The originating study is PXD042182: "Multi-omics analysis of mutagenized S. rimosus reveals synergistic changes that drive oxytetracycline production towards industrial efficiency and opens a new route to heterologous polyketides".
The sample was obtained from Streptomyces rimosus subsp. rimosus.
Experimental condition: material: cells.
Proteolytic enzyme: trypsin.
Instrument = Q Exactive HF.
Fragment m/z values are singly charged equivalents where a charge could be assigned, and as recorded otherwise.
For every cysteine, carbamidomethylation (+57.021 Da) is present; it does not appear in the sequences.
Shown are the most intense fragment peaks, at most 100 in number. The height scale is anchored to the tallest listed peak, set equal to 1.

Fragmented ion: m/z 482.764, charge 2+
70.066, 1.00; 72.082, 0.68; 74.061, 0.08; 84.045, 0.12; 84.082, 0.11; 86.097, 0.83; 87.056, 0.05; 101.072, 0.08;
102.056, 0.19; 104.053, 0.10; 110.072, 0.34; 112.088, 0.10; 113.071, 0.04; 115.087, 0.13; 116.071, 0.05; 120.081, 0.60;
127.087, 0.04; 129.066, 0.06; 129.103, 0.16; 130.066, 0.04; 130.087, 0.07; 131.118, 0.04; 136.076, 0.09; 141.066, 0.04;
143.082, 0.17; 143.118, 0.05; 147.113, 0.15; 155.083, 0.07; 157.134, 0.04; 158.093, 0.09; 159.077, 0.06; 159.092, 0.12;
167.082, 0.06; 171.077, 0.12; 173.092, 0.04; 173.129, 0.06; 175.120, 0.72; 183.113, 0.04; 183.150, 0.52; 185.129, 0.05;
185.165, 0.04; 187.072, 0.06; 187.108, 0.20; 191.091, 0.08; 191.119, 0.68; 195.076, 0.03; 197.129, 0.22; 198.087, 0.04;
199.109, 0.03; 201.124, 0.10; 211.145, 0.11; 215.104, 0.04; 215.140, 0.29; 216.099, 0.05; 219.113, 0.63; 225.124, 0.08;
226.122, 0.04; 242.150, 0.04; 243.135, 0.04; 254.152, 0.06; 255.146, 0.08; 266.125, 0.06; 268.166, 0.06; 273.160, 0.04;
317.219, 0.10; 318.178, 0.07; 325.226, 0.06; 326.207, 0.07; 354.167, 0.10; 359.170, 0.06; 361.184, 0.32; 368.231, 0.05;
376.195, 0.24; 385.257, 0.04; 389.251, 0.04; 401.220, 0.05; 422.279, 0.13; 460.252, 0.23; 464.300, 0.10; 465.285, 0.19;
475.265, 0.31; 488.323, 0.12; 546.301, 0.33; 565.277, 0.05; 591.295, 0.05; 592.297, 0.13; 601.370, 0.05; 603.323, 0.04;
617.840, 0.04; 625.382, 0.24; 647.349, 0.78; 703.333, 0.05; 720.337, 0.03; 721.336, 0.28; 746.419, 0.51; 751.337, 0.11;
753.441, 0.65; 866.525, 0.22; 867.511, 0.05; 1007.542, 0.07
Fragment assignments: 175.12 [y1], 376.20 [y4], 475.27 [y5], 546.30 [y6], 647.35 [y7], 746.42 [y8], 219.11 [b2], 158.09 [y1-NH3], 359.17 [y4-NH3], 401.22 [b4-H2O], 191.12 [a2], 72.08 [V immonium], 74.06 [T immonium], 112.09 [R-NH3 immonium], 120.08 [F immonium]
Leading candidate: AFVTAVGGSR
Match confidence: confident, 99%
Runners-up: none
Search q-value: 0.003; Protein: D-lactate dehydrogenase (cytochrome) (SRIMR7_04535, A0ABY3YUR1); Residues: 412-421; Protein's organism: Streptomyces rimosus; Precursor neutral mass: 963.513 Da; Stretches of unproven order: A1-F2, G7-S9